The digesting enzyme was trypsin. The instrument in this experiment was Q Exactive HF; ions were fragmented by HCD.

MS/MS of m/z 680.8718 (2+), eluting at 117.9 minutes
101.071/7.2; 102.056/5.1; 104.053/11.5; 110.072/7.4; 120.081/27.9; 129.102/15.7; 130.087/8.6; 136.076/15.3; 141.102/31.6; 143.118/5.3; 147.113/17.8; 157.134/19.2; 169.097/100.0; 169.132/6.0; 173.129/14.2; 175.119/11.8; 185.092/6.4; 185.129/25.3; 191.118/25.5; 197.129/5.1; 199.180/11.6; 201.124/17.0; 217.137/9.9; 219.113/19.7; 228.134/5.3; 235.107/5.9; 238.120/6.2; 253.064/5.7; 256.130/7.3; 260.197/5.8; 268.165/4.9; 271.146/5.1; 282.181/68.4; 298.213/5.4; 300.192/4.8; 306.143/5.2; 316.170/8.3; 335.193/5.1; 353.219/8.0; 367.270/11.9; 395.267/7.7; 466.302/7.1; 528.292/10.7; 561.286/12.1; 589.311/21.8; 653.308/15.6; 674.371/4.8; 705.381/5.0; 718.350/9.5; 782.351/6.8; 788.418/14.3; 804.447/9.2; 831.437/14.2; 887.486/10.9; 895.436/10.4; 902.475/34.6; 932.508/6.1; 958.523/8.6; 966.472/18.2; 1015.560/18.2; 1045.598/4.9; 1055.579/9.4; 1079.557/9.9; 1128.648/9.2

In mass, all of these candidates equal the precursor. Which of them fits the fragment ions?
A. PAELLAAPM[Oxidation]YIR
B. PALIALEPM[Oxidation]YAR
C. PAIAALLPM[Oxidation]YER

B: PALIALEPM[Oxidation]YAR. For the b and y ions, the match counts are 2 for A, 10 for B and 5 for C.

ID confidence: good, 90%
Alternatives: PALIALEP[Oxidation]MYAR (speculative, 10%)
Assignments (first sequence): 169.097 = b2; 282.181 = b3; 902.475 = y8-CH4SO; 141.102 = a2; 589.311 = y5-CH4SO; 966.472 = y8; 1015.560 = y9-CH4SO; 653.308 = y5; 136.076 = imm. Y; 831.437 = y7-CH4SO; 367.270 = a4; 175.119 = y1; 104.053 = imm. M; 895.436 = y7; 1079.557 = y9; 718.350 = y6-CH4SO; 1128.648 = y10-CH4SO; 395.267 = b4; 466.302 = b5; 782.351 = y6; 298.213 = int ALI; 102.056 = imm. E